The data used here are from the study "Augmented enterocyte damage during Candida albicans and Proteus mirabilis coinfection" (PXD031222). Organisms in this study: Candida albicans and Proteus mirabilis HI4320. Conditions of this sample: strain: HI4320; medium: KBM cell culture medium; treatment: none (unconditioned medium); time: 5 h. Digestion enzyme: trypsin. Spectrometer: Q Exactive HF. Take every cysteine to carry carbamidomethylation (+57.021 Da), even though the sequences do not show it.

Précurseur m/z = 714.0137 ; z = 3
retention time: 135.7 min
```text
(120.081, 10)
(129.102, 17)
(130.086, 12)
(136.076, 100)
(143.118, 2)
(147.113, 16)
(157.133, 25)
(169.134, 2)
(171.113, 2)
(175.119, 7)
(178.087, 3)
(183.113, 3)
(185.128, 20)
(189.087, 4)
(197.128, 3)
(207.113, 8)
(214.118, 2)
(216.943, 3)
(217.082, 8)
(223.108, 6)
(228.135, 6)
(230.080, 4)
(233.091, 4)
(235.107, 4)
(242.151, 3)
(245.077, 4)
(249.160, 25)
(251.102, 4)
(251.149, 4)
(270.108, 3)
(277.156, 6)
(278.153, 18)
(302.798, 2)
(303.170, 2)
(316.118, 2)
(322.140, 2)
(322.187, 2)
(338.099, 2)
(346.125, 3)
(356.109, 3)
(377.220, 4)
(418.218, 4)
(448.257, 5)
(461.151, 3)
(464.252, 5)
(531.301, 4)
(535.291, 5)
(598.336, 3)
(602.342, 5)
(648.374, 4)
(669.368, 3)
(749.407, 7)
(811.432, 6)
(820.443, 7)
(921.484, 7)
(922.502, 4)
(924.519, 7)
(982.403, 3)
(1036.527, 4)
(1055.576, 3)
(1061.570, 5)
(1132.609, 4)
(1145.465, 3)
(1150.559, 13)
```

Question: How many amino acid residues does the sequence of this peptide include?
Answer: Residue count: 19.

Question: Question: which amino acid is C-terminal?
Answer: K (lysine).

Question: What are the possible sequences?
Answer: IAYSEEDEAAHLYLASVMK (almost certain, 99%)

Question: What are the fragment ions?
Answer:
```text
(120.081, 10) [none]
(129.102, 17) [y1-18]
(130.086, 12) [y1-17]
(136.076, 100) [immonium Y]
(143.118, 2) [none]
(147.113, 16) [y1]
(157.133, 25) [a2]
(169.134, 2) [none]
(171.113, 2) [none]
(175.119, 7) [none]
(178.087, 3) [none]
(183.113, 3) [none]
(185.128, 20) [b2]
(189.087, 4) [internal SE-28]
(197.128, 3) [none]
(207.113, 8) [internal AY-28]
(214.118, 2) [none]
(216.943, 3) [none]
(217.082, 8) [internal SE]
(223.108, 6) [internal YS-28]
(228.135, 6) [none]
(230.080, 4) [none]
(233.091, 4) [internal YS-18]
(235.107, 4) [internal AY]
(242.151, 3) [none]
(245.077, 4) [internal ED]
(249.160, 25) [internal LY-28]
(251.102, 4) [internal YS]
(251.149, 4) [internal HL]
(270.108, 3) [none]
(277.156, 6) [internal LY]
(278.153, 18) [y2]
(302.798, 2) [none]
(303.170, 2) [none]
(316.118, 2) [none]
(322.140, 2) [internal AYS]
(322.187, 2) [internal AHL]
(338.099, 2) [none]
(346.125, 3) [internal SEE]
(356.109, 3) [none]
(377.220, 4) [y3]
(418.218, 4) [none]
(448.257, 5) [none]
(461.151, 3) [internal SEED]
(464.252, 5) [y4]
(531.301, 4) [y9^2]
(535.291, 5) [y5]
(598.336, 3) [none]
(602.342, 5) [none]
(648.374, 4) [y6]
(669.368, 3) [none]
(749.407, 7) [none]
(811.432, 6) [y7]
(820.443, 7) [none]
(921.484, 7) [none]
(922.502, 4) [none]
(924.519, 7) [y8]
(982.403, 3) [none]
(1036.527, 4) [none]
(1055.576, 3) [none]
(1061.570, 5) [y9]
(1132.609, 4) [y10]
(1145.465, 3) [none]
(1150.559, 13) [none]
```